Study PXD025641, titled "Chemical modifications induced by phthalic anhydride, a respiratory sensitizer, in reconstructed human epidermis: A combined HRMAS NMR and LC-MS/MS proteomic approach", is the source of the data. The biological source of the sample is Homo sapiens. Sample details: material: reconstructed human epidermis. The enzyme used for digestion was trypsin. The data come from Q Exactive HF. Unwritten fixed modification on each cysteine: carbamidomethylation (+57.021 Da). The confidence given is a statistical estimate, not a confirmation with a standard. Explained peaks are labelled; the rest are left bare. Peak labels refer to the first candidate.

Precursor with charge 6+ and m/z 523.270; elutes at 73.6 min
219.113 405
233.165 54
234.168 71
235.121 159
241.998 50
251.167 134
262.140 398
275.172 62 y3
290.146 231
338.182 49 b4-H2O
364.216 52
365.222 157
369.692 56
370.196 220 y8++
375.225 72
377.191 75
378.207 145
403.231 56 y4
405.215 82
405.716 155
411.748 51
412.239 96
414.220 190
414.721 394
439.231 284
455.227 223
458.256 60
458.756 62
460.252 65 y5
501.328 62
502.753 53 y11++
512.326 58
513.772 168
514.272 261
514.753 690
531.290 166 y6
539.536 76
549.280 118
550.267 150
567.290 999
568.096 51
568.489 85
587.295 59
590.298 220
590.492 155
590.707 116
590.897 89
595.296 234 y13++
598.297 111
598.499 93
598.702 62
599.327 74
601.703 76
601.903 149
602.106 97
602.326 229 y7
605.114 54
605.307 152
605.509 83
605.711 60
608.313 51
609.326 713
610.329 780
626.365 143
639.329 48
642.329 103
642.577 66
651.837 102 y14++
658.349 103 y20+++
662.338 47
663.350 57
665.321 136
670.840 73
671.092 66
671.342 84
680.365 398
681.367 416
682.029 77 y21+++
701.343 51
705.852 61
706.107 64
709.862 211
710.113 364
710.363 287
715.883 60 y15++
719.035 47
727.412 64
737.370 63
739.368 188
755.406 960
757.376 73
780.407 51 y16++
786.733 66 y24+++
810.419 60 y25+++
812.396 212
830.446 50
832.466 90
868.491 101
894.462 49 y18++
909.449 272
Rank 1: LGQGVNHAADQAGKEVEKLGQGAHHAAGQAGK, 90%
Theoretical neutral mass: 3133.5766 Da; Backbone bonds with an ion: 16 of 31; Order not shown by the fragments: L1-H7, A9-Q11, G13-K14, E15-V16, G20-Q21, G22-H24, A30-K32